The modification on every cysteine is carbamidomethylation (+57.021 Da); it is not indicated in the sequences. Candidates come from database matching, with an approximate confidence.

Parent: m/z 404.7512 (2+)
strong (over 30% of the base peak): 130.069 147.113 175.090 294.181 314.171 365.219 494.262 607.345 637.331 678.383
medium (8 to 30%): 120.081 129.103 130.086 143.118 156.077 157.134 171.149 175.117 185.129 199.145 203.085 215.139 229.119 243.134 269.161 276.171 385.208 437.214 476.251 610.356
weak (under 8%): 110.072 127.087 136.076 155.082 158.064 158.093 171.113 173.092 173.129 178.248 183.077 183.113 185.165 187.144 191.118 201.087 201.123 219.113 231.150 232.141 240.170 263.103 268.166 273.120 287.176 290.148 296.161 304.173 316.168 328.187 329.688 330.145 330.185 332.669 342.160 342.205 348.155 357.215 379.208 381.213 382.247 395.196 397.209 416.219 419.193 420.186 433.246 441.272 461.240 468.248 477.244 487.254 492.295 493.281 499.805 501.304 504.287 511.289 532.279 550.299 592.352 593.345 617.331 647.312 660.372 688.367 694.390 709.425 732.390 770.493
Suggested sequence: VVVEIIH
P(correct): 90%
Modifications: none; Theoretical neutral mass: 807.4854 Da; Observed mass: 807.488 Da; Order taken from the database: none
Assigned peaks:
imm(H): 110.072
y1: 156.077
a2: 171.149
b2: 199.145
y2: 269.161
y3: 382.247
y4-H2O: 493.281
y4: 511.289
y5-H2O: 592.352
y5: 610.356
y6: 709.425
Likely interfering peptide: MAIEAFK (2+), giving y1 147.113, b2 203.085, y2 294.181, b3 316.168, y3 365.219, y4 494.262, y5 607.345, y6 678.383

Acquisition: The sample derives from Moorella thermoacetica ATCC 39073. Sample details: strain: ATCC 39073. Protease used: trypsin. MS/MS on Orbitrap Fusion Lumos, fragmentation by HCD.